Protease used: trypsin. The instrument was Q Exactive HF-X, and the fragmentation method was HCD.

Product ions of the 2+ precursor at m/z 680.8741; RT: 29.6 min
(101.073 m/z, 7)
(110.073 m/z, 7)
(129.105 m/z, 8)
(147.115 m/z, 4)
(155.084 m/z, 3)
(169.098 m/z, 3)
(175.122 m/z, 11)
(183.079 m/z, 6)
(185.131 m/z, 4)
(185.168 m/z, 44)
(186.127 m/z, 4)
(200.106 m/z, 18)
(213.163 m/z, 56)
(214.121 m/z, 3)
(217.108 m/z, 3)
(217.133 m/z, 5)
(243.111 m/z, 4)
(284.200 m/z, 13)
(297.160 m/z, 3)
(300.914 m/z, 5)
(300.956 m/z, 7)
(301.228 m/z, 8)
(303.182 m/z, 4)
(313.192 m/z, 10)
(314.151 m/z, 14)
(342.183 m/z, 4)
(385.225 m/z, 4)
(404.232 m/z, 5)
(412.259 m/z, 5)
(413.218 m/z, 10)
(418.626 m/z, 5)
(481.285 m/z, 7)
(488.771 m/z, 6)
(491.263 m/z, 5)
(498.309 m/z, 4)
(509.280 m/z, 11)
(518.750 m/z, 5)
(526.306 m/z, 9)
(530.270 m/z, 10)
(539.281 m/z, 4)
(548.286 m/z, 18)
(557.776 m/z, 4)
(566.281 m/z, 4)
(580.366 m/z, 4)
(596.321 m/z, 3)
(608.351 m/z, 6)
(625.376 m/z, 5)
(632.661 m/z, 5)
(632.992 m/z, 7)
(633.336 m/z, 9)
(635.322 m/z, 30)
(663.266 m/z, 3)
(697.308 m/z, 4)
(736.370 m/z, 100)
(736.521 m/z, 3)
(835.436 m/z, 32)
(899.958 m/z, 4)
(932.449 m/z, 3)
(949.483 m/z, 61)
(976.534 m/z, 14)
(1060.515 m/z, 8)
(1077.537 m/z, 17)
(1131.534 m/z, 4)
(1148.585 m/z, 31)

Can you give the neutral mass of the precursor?
A neutral mass of 1359.734 Da follows from (m/z − 1.00728) × 2.

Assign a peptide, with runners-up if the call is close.
  VLAQNVTSGSTQR: 99%

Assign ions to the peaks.
m/z 736.370: y_7
m/z 949.483: y_9
m/z 213.163: b_2
m/z 185.168: a_2
m/z 835.436: y_8
m/z 1148.585: y_11
m/z 635.322: y_6
m/z 548.286: y_5
m/z 200.106: internal-AQ
m/z 1077.537: y_10
m/z 314.151: internal-AQN
m/z 284.200: b_3
m/z 509.280: b_5-NH3
m/z 175.122: y_1
m/z 530.270: y_5-H2O
m/z 313.192: internal-LAQ
m/z 413.218: internal-AQNV
m/z 526.306: b_5
m/z 1060.515: y_10-NH3
m/z 101.073: immonium Q
m/z 608.351: b_6-NH3
m/z 491.263: y_4
m/z 625.376: b_6
m/z 412.259: b_4
m/z 404.232: y_3
m/z 243.111: internal-QN
m/z 566.281: y_11-NH3++
m/z 186.127: internal-NV-CO
m/z 342.183: internal-QNV
m/z 303.182: y_2
m/z 498.309: a_5
m/z 539.281: y_10++
m/z 185.131: internal-LA
m/z 214.121: internal-NV
m/z 932.449: y_9-NH3

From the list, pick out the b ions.
b2, b3, b4, b5 and b6.